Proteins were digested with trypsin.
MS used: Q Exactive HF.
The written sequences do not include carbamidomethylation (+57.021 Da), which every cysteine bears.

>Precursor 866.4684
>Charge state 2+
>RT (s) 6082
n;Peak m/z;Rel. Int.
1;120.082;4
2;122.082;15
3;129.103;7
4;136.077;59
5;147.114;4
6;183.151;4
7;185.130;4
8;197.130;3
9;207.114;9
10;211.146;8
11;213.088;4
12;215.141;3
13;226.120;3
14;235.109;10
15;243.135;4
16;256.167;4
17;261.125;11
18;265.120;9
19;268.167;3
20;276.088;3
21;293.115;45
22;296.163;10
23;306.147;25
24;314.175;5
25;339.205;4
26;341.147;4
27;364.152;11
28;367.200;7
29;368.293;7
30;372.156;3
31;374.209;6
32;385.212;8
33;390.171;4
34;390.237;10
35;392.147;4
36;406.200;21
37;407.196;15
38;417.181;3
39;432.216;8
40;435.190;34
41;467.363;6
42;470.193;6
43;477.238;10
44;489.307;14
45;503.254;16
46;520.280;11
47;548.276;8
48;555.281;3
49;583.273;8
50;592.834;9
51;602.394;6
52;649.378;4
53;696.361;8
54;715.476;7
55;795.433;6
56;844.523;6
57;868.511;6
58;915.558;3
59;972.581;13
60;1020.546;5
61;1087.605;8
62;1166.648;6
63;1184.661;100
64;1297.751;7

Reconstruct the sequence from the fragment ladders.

The precursor appears at m/z 866.4684 with charge 2+; its neutral mass is 1730.922 Da.

Starting from water plus a proton (19.018), the y series reads from the C-terminus:
y1 147.114: +128.096 = K
y? 390.237: +243.123 = a gap consistent with D + K, or R + S
y? 489.307: +99.070 = V
y? 602.394: +113.087 = L/I
y? 715.476: +113.082 = L/I
y? 844.523: +129.047 = E
y? 915.558: +71.035 = A
y? 972.581: +57.023 = G
y? 1087.605: +115.024 = D
y? 1184.661: +97.056 = P
y? 1297.751: +113.090 = L/I
From: last y ion; to: whole peptide (MH+); difference: 434.18 = residues left unassigned

b ions: N-terminus first, starting mass one proton (1.007):
b? 306.147: +305.140 = residues left unassigned
b? 435.190: +129.043 = E
b? 548.276: +113.086 = L/I

Result: [305.140 Da]ELPDGAELLV[243.123 Da]K, incomplete where a mass is shown. L stands for leucine or isoleucine, which have the same mass.

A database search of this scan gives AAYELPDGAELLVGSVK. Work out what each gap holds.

- AAY: calculated 305.138, observed 305.140
- GSV: calculated 243.122, observed 243.123
Total: 1730.909 Da calculated, 1730.922 Da from the precursor.

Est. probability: 0.99
Ions assigned:
ion	m/z
y1-H2O	129.103
Imm-Y	136.077
y1	147.114
int. LP-CO	183.151
int. AY-CO	207.114
int. LP	211.146
int. PD	213.088
int. EL-CO	215.141
int. AY	235.109
int. EL	243.135
int. YE-CO	265.120
int. YE	293.115
int. AEL-H2O	296.163
b3	306.147
int. AEL	314.175
int. PDGA	341.147
int. AYE	364.152
y4	390.237
int. YEL	406.200
a4	407.196
b4-H2O	417.181
b4	435.190
int. PDGAE	470.193
int. AYEL	477.238
y5	489.307
int. YELP	503.254
a5	520.280
b5	548.276
int. PDGAEL	583.273
y12 2+	592.834
y6	602.394
y13 2+	649.378
y7	715.476
y15 2+	795.433
y8	844.523
y9	915.558
y10	972.581
y11	1087.605
y12-H2O	1166.648
y12	1184.661
y13	1297.751